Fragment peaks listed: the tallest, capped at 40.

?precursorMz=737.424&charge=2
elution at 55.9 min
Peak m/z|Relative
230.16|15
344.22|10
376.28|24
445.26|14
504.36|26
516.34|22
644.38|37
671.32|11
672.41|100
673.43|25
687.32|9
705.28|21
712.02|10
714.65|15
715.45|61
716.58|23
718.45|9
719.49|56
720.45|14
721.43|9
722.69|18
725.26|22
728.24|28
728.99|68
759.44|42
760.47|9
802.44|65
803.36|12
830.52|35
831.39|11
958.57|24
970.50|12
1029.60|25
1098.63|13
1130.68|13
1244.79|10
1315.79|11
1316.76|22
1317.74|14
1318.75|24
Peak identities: 376.28: y(1); 504.36: y(3); 672.41: y(5); 759.44: y(6); 830.52: y(7); 958.57: y(8); 1029.60: y(9); 1130.68: y(10); 344.22: b(1); 445.26: b(2); 516.34: b(3); 644.38: b(4); 715.45: b(5); 802.44: b(6); 970.50: b(8); 1098.63: b(10); 728.24: precursor-H2O++; 673.43: y(5) M+1; 716.58: b(5) M+1; 760.47: y(6) M+1; 803.36: b(6) M+1; 831.39: y(7) M+1
Likeliest peptide: [TMT6plex]-NTAQASPAGAK[TMT6plex]
Estimated confidence: firm
Runners-up: none found
Modifications: a TMT 6/10/11-plex tag on the N-terminus and a TMT 6/10/11-plex tag on K11 | Chemical formula: C57[13C]8H110N16[15N]2O20 | Share of listed intensity explained: 64% | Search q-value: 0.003 | Organism: Homo sapiens | Precursor neutral mass: 1472.833 Da

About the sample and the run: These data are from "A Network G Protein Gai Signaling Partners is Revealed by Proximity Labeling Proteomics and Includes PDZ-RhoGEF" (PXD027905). Sample origin: Homo sapiens. The peptides result from digestion with trypsin. The spectra come from Orbitrap Fusion, and fragmentation was by CID. Fragments were measured at unit resolution, so match them within 0.5 m/z.